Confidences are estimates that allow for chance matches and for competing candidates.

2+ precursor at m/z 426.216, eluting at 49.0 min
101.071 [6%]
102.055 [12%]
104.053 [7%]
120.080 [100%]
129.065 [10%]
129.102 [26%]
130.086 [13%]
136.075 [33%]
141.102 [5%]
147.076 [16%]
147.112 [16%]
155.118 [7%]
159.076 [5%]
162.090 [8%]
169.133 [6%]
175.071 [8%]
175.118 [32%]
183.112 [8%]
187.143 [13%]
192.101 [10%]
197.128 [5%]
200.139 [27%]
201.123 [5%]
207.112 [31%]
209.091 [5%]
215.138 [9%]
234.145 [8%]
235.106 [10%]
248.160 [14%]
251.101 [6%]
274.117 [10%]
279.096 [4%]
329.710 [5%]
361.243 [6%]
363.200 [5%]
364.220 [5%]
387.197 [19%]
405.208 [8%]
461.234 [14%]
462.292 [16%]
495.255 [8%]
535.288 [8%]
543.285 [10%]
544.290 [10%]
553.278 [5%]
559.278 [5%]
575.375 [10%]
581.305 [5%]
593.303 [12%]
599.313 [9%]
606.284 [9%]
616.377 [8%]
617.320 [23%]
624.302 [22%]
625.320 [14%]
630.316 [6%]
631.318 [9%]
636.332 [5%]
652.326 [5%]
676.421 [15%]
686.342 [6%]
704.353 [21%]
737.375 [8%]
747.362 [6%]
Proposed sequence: NLENFSK
Certainty: 0.98
Molecular formula: C37H58N10O13; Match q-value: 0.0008; Protein: HTH-type transcriptional regulator HexR (VC_1148, Q9KSV8); Organism: Vibrio cholerae; Measured neutral mass: 850.417 Da; Residues the ladder does not order: N4-F5
Assignments:
* 147.112 = y1 +K
* 234.145 = y2 +S
* 495.255 = y4 +NF
* 624.302 = y5 +E
* 737.375 = y6 +L
* 129.102 = y1-18
* 130.086 = y1-17
* 363.200 = y3-18
* 606.284 = y5-18
* 200.139 = a2
* 102.055 = imm(E)
* 120.080 = imm(F)

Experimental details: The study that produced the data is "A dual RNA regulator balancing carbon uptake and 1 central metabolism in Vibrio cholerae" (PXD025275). Source organism: Vibrio cholerae O1 biovar El Tor str. N16961. Protease used: trypsin. MS2 spectra: HCD, acquired on Q Exactive Plus.